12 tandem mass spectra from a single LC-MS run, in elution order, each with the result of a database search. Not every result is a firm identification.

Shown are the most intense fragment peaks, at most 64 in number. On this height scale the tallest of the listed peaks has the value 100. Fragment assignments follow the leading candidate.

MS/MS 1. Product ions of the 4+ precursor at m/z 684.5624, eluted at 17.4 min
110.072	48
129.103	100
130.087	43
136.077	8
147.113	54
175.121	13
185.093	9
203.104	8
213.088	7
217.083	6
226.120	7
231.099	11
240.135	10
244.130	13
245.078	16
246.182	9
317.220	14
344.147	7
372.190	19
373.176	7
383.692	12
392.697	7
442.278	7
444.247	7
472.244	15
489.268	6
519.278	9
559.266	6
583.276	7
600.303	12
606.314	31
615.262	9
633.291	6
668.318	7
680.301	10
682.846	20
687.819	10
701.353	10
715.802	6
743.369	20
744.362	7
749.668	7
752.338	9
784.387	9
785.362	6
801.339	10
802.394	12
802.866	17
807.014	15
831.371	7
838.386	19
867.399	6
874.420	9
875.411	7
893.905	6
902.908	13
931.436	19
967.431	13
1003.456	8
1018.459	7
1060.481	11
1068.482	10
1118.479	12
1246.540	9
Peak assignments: 110.072: H immonium | 129.103: y1-18 | 130.087: y1-17 | 147.113: y1 | 185.093: internal TT-18 | 203.104: internal TT | 213.088: internal TE-18 | 217.083: internal DE-28 | 226.120: b2-18 | 231.099: internal TE | 244.130: b2 | 245.078: internal DE | 246.182: y2 | 317.220: y3 | 344.147: internal DEV | 372.190: y7^2+ | 373.176: b3 | 392.697: b7-18^2+ | 444.247: a4 | 472.244: b4 | 519.278: y5 | 559.266: y15^3+ | 583.276: b5-17 | 600.303: b5 | 606.314: y6 | 680.301: precursor-17^4+ | 701.353: b6 | 743.369: y7 | 784.387: b7-18 | 785.362: b7-17 | 802.394: b7 | 802.866: y14^2+ | 807.014: b21^3+ | 831.371: y22^3+ | 838.386: y15^2+ | 893.905: y16-18^2+ | 902.908: y16^2+ | 931.436: b8 | 967.431: y17^2+ | 1060.481: b9 | 1068.482: y19^2+
Peptide candidates:
- KDEVQTTEEAAEKQD[Methyl]EM[Oxidation]HSSDAVK: 35%
- KDEVQTTEEAAE[Methyl]KQDEM[Oxidation]HSSDAVK: 20%
- KDEVQTTEEAAEKQDE[Methyl]M[Oxidation]HSSDAVK: 20%
- KDEVQTTEEAAEK[Methyl]QDEM[Oxidation]HSSDAVK: 10%

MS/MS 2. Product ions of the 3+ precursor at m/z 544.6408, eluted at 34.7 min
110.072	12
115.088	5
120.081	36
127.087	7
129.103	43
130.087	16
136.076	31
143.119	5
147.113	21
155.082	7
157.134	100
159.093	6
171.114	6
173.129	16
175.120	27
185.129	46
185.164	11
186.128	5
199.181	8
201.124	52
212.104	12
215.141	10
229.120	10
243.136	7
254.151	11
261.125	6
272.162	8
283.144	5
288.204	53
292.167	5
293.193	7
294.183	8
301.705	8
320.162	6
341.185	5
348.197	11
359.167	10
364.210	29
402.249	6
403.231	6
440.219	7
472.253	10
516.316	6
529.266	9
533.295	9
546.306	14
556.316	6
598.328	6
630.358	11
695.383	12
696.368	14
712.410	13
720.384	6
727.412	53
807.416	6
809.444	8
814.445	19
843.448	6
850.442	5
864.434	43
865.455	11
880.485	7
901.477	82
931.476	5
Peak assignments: 120.081: F immonium | 129.103: b2^2+ | 130.087: y1-17 | 136.076: Y immonium | 147.113: y1 | 294.183: y2 | 348.197: y6-17^2+ | 556.316: y4 | 695.383: y6-17 | 712.410: y6 | 843.448: y7
Peptide candidates:
- KKPYIASMGVYVFK selected as M+1: 80%

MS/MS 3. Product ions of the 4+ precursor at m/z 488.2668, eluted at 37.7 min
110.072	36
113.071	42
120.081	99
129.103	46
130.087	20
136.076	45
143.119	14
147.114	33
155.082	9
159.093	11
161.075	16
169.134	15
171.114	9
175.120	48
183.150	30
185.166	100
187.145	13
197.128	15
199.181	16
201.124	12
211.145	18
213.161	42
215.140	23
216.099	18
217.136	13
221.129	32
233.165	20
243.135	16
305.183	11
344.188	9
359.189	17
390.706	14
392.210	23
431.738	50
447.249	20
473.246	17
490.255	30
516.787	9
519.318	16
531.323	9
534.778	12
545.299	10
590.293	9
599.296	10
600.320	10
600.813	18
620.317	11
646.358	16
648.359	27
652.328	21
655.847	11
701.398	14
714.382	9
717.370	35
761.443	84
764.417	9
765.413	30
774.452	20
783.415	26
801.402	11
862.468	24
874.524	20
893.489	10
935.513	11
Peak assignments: 110.072: H immonium | 113.071: b3-18^2+ | 120.081: F immonium | 129.103: y1-18 | 130.087: y1-17 | 147.114: y1 | 201.124: y2-17 | 216.099: internal GGT | 390.706: b8^2+ | 447.249: b9^2+ | 714.382: y7 | 893.489: b9
Peptide candidates:
- KGGTEHLGLPVFNT[Dehydrated]VAEAK: 25%
- KGGTEHLGLPVFNTVAE[Dehydrated]AK: 10%

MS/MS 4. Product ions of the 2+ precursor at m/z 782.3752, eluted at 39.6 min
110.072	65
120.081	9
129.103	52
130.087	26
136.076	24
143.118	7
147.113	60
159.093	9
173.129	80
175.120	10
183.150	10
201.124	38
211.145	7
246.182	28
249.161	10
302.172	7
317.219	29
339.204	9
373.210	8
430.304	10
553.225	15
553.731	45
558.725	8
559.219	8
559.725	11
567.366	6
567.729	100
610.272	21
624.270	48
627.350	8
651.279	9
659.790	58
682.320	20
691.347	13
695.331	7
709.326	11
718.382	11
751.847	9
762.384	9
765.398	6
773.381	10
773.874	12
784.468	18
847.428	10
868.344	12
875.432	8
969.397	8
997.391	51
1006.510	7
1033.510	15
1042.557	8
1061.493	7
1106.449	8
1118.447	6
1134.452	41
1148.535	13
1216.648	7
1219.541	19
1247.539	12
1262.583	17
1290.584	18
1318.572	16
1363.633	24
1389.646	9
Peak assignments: 110.072: H immonium | 129.103: y1-18 | 130.087: y1-17 | 147.113: y1 | 159.093: W immonium | 173.129: a2 | 201.124: b2 | 246.182: y2 | 302.172: b3 | 317.219: y3 | 430.304: y4 | 558.725: b9-18^2+ | 559.219: b9-17^2+ | 559.725: b9-17^2+ isotope | 567.366: y5 | 567.729: b9^2+ | 624.270: b10^2+ | 651.279: b11-17^2+ | 659.790: b11^2+ | 682.320: y11^2+ | 709.326: b12^2+ | 847.428: y7 | 868.344: b7 | 969.397: a8 | 997.391: b8 | 1033.510: y8 | 1106.449: a9 | 1134.452: b9 | 1148.535: y9 | 1219.541: a10 | 1247.539: b10 | 1262.583: y10 | 1290.584: a11 | 1318.572: b11 | 1363.633: y11
Peptide candidates:
- SLTNDWEEHLAVK and a sodium ion in place of a proton (+21.982 Da), position not fixed by the fragments: 90%

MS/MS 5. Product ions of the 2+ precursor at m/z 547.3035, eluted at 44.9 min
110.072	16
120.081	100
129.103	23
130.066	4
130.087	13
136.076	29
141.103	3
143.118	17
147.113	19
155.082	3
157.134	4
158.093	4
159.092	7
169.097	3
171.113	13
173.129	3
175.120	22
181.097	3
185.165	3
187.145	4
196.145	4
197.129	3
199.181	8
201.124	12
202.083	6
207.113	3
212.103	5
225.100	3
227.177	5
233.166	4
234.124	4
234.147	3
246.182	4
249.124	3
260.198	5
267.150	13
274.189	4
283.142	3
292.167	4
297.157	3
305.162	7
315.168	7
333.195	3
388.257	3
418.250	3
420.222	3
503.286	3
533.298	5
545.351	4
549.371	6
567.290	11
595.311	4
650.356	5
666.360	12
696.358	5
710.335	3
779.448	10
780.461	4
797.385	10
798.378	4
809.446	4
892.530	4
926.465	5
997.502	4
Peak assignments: 120.081: F immonium | 158.093: y1-17 | 175.120: y1 | 202.083: b2 | 297.157: b3-18 | 315.168: b3 | 420.222: y4 | 567.290: y5 | 666.360: y6 | 779.448: y7 | 892.530: y8
Peptide candidates:
- NSLLVFSTGR: 99%

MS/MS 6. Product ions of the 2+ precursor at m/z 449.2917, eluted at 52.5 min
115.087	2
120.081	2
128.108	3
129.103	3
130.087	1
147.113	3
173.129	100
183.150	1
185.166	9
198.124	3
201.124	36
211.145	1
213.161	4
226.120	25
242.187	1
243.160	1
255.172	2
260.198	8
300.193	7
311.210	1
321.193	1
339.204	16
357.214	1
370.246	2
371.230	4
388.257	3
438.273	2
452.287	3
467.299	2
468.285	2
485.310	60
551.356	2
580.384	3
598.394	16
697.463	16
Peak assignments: 129.103: y1-18 | 130.087: y1-17 | 147.113: y1 | 173.129: a2 | 183.150: internal LP-28 | 185.166: internal LV-28 | 198.124: internal PQ-28 | 201.124: b2 | 211.145: internal LP | 213.161: internal LV | 226.120: internal PQ | 242.187: y2-18 | 243.160: y4^2+ | 260.198: y2 | 300.193: b3 | 339.204: internal LPQ | 370.246: y3-18 | 371.230: y3-17 | 388.257: y3 | 438.273: internal VLPQ | 452.287: internal LPQL | 467.299: y4-18 | 468.285: y4-17 | 485.310: y4 | 598.394: y5 | 697.463: y6
Peptide candidates:
- SLVLPQLK: 99%

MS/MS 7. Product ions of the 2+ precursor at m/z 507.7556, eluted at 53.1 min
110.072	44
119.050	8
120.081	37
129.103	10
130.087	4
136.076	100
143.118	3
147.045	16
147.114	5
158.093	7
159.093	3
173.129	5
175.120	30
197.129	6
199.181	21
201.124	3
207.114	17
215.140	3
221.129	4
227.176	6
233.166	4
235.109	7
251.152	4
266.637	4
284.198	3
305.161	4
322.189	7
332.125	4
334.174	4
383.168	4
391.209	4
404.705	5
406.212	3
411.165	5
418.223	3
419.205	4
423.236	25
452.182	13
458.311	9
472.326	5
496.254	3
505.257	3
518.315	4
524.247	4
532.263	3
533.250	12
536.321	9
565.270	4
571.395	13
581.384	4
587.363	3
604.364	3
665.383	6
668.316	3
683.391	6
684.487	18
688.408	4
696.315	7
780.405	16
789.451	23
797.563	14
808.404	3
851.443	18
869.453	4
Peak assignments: 120.081: F immonium | 136.076: Y immonium | 158.093: y1-17 | 175.120: y1 | 197.129: internal LT-18 | 207.114: a2 | 215.140: internal LT | 235.109: b2 | 305.161: y2-17 | 322.189: y2 | 332.125: b3 | 406.212: y3-17 | 423.236: y3 | 518.315: y4-18 | 536.321: y4 | 665.383: y5-18 | 683.391: y5 | 780.405: y6 | 851.443: y7
Peptide candidates:
- YAD[Dehydrated]FLTFR: 90%

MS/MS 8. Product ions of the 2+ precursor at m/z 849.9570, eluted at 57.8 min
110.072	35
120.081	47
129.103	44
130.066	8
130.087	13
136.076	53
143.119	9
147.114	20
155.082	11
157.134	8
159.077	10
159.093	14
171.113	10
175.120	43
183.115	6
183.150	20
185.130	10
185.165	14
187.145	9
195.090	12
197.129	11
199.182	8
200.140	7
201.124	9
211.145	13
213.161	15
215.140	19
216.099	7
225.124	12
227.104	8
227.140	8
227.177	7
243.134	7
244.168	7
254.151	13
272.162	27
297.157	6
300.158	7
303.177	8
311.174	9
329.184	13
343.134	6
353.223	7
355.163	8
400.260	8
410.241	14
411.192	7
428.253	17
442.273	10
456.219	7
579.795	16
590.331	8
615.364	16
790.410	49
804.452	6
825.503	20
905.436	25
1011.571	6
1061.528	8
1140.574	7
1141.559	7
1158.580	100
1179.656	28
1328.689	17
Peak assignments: 159.077: b2 | 175.120: y1 | 244.168: a3 | 254.151: b3-18 | 272.162: b3 | 303.177: y2 | 353.223: b4-18 | 400.260: a5 | 410.241: b5-18 | 428.253: b5 | 579.795: y11^2+ | 790.410: y7 | 905.436: y8 | 1061.528: y10 | 1140.574: y11-18 | 1141.559: y11-17 | 1158.580: y11 | 1328.689: y13
Peptide candidates:
- SALVGLPGVN[Deamidated]GLSTEQR: 99%

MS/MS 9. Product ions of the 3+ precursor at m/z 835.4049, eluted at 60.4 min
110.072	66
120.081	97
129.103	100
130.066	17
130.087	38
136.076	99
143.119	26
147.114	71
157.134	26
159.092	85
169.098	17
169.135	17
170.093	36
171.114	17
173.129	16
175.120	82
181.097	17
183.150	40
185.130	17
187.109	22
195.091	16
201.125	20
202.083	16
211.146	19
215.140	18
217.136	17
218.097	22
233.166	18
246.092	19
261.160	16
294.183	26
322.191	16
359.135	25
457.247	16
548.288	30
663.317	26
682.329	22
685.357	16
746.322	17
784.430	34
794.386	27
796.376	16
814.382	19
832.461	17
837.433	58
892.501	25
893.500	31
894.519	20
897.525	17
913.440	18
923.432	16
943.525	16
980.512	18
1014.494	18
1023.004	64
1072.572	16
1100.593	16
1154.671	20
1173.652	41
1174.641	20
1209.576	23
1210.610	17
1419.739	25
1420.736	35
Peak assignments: 120.081: F immonium | 129.103: y1-18 | 130.087: y1-17 | 136.076: Y immonium | 147.114: y1 | 187.109: a2 | 294.183: y2 | 457.247: y3 | 685.357: y5 | 784.430: y6 | 796.376: y13^2+ | 814.382: b8 | 897.525: y7 | 913.440: b9 | 1014.494: b10
Peptide candidates:
- VDGN[Ammonia-loss]GKPYVTDNSNYIVDLYFK: 35%

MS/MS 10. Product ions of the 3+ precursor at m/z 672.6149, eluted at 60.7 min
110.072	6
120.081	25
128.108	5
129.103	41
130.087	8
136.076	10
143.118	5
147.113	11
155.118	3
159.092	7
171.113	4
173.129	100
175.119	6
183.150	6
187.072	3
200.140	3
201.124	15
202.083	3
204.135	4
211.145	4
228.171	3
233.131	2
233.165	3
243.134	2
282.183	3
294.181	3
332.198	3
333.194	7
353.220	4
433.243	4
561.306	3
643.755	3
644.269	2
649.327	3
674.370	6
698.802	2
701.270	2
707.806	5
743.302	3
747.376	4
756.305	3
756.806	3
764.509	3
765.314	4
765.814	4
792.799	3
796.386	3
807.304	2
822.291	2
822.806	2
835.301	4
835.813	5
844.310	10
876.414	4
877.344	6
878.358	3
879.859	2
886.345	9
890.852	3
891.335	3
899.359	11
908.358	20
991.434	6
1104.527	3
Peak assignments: 120.081: F immonium | 129.103: y1-18 | 130.087: y1-17 | 147.113: y1 | 173.129: a2 | 201.124: b2 | 204.135: y2 | 332.198: y4 | 433.243: y5 | 649.327: y7 | 756.305: y14-18^2+ | 756.806: y14-17^2+ | 765.314: y14^2+ | 765.814: y14^2+ isotope | 796.386: y8 | 879.859: y17^2+ | 899.359: y18-18^2+ | 908.358: y18^2+
Peptide candidates:
- TVGGGDDAFNTFFSETGAGK and a calcium ion in place of two protons (+37.947 Da), position not fixed by the fragments: 40%

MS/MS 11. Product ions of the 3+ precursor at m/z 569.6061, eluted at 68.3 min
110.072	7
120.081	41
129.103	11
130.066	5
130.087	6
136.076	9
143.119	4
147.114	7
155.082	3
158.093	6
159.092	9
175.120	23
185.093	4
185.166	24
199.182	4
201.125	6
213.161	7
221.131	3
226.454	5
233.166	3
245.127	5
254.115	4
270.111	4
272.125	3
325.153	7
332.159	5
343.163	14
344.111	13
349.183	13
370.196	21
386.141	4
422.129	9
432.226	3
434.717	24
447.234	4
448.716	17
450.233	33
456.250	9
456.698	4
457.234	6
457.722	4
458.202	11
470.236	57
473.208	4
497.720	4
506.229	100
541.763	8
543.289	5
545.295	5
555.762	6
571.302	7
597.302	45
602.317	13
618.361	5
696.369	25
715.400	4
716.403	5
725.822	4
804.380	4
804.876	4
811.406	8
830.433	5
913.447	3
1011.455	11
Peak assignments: 120.081: F immonium | 158.093: y1-17 | 175.120: y1 | 185.166: a2 | 213.161: b2 | 245.127: y2-17 | 332.159: y3-17 | 349.183: y3 | 432.226: y4-18 | 450.233: y4 | 597.302: y5 | 696.369: y6 | 804.380: y14^2+ | 804.876: y14^2+ isotope | 811.406: y7 | 1011.455: b9
Peptide candidates:
- VLQFAGIEDVFTSSR + a calcium ion in place of two protons (+37.947 Da) (site open): 90%

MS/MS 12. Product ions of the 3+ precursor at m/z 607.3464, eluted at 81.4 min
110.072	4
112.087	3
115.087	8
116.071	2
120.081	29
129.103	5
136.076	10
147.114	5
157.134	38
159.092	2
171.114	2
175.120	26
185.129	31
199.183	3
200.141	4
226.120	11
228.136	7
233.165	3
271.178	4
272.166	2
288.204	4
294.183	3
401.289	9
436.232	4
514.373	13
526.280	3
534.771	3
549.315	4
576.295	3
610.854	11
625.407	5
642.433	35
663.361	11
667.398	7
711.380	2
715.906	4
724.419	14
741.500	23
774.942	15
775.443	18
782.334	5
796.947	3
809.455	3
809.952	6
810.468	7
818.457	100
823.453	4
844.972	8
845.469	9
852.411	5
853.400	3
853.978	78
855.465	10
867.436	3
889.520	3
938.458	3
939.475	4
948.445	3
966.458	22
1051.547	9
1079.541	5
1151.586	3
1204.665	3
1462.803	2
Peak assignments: 112.087: R-17 immonium | 157.134: a2 | 175.120: y1 | 185.129: b2 | 200.141: internal NI-28 | 228.136: internal NI | 271.178: y2-17 | 288.204: y2 | 401.289: y3 | 514.373: y4 | 610.854: y10^2+ | 625.407: y5-17 | 642.433: y5 | 667.398: y11^2+ | 715.906: y12-17^2+ | 724.419: y12^2+ | 741.500: y6 | 774.942: y13^2+ | 775.443: y13^2+ isotope | 809.455: y14-18^2+ | 809.952: y14-17^2+ | 818.457: y14^2+ | 844.972: y15-18^2+ | 845.469: y15-17^2+ | 852.411: b8 | 853.978: y15^2+ | 938.458: a9 | 948.445: b9-18 | 966.458: b9 | 1051.547: a10 | 1079.541: b10
Peptide candidates:
- IASTNITENIVQILLR + a sodium ion in place of a proton (+21.982 Da) (site open): 90%

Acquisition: Proteins were cut into peptides with trypsin. The technique used to fragment the peptides was HCD.